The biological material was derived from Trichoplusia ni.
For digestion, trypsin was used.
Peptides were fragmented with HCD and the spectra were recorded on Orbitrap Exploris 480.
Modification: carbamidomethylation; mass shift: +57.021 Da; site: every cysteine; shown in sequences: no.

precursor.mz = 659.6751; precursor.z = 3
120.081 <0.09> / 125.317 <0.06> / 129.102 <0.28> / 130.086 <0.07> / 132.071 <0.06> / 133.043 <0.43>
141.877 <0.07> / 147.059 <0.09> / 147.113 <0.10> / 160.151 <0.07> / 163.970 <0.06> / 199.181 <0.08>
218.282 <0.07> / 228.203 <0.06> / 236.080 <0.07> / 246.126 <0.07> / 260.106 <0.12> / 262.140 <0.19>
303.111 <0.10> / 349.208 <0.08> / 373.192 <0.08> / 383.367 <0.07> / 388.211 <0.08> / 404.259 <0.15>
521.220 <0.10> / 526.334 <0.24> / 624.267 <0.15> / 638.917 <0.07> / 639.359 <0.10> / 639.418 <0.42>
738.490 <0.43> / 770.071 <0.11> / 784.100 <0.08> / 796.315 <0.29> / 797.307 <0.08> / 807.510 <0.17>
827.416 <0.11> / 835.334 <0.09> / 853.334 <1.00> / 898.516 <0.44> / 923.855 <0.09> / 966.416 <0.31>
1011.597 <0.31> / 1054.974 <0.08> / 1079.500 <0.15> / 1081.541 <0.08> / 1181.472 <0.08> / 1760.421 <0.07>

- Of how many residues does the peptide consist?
  19 residues in total.

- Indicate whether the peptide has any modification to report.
  No, there is none to report.

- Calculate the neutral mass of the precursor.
  The neutral mass is 1976.003 Da, from (m/z − 1.00728) × 3.

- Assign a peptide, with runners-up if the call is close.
  * KGGVLAIVCLIGGDCDTTK, high

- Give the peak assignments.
  853.33 -> y8 | 898.52 -> b9 | 133.04 -> immonium C(cam) | 738.49 -> b8 | 639.42 -> b7 | 966.42 -> y9 | 1011.60 -> b10 | 796.32 -> y7 | 129.10 -> y1-H2O | 526.33 -> b6 | 624.27 -> y5 | 1079.50 -> y10 | 260.11 -> internal VC | 147.11 -> y1 | 373.19 -> internal IVC | 349.21 -> y3 | 130.09 -> y1-NH3

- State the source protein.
  Serine/threonine-protein kinase TOR (LOC113507625, A0A7E5X1F0), residues 67 to 85.

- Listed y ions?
  y1, y3, y5, y7, y8, y9 and y10.